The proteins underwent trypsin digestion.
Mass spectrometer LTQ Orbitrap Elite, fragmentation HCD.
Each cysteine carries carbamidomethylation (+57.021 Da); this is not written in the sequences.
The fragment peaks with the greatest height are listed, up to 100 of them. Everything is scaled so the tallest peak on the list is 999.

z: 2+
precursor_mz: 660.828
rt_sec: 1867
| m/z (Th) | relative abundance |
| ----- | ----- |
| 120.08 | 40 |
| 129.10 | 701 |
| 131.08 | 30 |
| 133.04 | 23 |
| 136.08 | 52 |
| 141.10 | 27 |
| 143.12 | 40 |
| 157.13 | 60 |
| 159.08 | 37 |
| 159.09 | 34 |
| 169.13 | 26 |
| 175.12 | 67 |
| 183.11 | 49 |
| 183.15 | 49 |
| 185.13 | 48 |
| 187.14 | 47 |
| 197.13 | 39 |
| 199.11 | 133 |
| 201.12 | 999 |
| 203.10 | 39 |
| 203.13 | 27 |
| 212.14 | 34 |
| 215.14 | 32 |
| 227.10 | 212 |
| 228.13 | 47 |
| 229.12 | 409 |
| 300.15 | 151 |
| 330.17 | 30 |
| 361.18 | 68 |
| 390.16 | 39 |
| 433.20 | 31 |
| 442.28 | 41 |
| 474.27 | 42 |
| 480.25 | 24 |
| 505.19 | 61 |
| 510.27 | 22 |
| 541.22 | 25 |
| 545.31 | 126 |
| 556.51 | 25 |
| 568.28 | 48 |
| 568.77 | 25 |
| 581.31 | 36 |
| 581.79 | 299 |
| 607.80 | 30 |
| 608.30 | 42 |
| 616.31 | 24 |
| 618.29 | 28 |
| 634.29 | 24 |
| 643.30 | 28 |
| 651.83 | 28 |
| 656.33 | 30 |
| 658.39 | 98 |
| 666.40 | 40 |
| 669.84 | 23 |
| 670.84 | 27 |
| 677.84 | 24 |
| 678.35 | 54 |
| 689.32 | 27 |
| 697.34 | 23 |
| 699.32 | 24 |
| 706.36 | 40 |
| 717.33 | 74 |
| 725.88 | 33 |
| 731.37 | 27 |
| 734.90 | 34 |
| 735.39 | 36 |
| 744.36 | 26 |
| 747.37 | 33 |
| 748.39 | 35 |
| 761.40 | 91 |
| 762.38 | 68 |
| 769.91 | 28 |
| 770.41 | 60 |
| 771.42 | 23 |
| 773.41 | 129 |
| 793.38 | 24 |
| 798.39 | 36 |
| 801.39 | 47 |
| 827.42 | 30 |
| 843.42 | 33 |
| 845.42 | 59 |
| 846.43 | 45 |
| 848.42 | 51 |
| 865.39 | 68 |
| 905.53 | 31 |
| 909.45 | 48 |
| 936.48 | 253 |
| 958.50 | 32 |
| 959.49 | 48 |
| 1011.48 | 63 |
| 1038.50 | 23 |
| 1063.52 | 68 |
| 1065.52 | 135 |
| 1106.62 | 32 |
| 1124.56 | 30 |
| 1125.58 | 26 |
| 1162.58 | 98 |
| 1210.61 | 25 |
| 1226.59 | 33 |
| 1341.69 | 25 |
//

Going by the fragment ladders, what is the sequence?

The neutral mass is 1319.641 Da for the 2+ precursor at m/z 660.828.

y ions: C-terminus first, starting mass water plus a proton (19.018):
y1 175.12: +156.10 = R
y ion 361.18: +186.06 = possibly W, or A + D, or E + G (order not shown)
y ion 474.27: +113.09 = L/I
y ion 545.31: +71.04 = A
y ion 658.39: +113.08 = L/I
y ion 773.41: +115.02 = tentatively D
y ion 936.48: +163.07 = Y
y ion 1065.52: +129.04 = E
y ion 1162.58: +97.06 = P
From: last y ion; to: whole peptide (MH+); difference: 158.07 = possibly A + S, or G + T (order not shown)

Partial sequence: [158.07 Da]PEY[115.02 Da]LAL[186.06 Da]R. Read L as L or I.

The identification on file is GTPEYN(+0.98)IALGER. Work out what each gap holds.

The gap of 158.07 is GT, calculated 158.069.
The gap of 115.02 is N(+0.98), calculated 115.027.
The gap of 186.06 is GE, calculated 186.064.
Its calculated mass is 1319.636 Da, and the precursor gives 1319.641.

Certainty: 99%
Assignments: [(175.12, "y1"), (361.18, "y3"), (474.27, "y4"), (545.31, "y5"), (658.39, "y6"), (773.41, "y7"), (936.48, "y8"), (1065.52, "y9"), (1162.58, "y10"), (581.79, "y10²⁺"), (159.08, "b2"), (131.08, "a2"), (228.13, "a3"), (300.15, "internal N(+0.98)IA"), (390.16, "internal PEY"), (505.19, "internal PEYN(+0.98)"), (689.32, "internal PEYN(+0.98)IA"), (136.08, "Imm-Y")]